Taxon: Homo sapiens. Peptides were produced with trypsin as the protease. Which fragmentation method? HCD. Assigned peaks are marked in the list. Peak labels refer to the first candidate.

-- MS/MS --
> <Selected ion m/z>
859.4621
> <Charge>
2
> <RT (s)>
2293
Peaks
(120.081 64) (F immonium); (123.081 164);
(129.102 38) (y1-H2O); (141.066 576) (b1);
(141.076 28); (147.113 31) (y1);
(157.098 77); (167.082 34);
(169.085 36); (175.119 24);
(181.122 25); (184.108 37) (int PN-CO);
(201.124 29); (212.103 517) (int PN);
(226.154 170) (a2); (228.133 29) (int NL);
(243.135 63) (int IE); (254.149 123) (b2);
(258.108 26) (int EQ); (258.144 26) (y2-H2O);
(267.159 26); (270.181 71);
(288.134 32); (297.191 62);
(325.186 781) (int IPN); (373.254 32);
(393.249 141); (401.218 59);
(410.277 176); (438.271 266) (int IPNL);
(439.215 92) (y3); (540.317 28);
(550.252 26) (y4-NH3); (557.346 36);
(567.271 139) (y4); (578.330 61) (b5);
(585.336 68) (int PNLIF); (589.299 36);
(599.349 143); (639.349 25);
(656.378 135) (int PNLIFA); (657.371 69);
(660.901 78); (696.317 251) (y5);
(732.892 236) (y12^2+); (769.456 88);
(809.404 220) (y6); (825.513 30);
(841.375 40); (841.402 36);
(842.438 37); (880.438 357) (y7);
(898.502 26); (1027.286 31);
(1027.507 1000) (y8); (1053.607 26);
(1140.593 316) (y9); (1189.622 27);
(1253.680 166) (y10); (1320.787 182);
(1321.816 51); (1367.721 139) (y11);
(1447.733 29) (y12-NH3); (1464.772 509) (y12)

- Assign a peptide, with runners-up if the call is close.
  (carb)-PIPNLIFAIEQYEK
Confidence: secure

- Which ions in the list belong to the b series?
  b1, b2 and b5.

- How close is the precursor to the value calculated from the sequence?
  The m/z should be 859.4616 in theory, so the error is +0.6 ppm.